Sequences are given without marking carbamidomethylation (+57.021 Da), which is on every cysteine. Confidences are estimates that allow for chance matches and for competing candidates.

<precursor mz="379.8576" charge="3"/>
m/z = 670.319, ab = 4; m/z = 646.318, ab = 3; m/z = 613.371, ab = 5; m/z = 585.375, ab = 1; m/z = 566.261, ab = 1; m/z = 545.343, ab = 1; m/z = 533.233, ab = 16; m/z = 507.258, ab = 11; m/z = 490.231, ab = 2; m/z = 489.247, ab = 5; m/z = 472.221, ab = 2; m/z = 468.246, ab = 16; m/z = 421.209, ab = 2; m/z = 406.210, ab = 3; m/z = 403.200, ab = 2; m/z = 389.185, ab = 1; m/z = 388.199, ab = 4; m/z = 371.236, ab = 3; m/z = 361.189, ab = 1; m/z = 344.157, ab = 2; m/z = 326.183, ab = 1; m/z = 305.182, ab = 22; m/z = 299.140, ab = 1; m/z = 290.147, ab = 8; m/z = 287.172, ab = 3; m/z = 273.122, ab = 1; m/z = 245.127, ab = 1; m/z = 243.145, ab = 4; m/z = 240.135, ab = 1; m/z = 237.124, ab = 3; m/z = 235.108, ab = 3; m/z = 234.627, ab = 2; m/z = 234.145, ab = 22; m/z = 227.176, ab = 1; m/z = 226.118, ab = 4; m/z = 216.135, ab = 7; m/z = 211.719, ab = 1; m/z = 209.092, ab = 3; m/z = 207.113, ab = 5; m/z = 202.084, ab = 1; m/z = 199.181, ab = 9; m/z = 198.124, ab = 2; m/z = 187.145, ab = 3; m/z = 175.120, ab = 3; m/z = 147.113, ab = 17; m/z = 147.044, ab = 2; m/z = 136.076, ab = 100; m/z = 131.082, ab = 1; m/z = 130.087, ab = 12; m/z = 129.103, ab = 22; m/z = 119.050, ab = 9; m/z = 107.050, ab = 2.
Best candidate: NKYTYYASK (prob. 0.99)
Modified residues: none
Monoisotopic mass: 1136.5502 Da
Precursor error: +0.7 ppm
Intensity explained: 75%
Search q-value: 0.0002
Protein: Rubrerythrin (rbr, Q18A24)
Location: 24-32
Observed mass: 1136.551 Da
Fragment matches: 129.103 y1-H2O; 130.087 y1-NH3; 136.076 imm. Y; 147.113 y1; 207.113 int. YA-CO; 216.135 y2-H2O; 226.118 b2-NH3; 234.145 y2; 234.627 y4(2+); 235.108 int. YA; 243.145 b2; 245.127 b4-H2O(2+); 287.172 y3-H2O; 305.182 y3; 388.199 b3-H2O; 389.185 b3-NH3; 406.210 b3; 468.246 y4; 489.247 b4-H2O; 490.231 b4-NH3; 507.258 b4; 670.319 b5

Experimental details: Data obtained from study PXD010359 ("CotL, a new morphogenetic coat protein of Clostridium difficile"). organism=Clostridioides difficile 630. Recorded for this sample: strain: 630; material: spores; extract: total spore proteins, urea 8 M. The peptides come from proteins digested with trypsin. The instrument in this experiment was Q Exactive HF; ions were fragmented by HCD.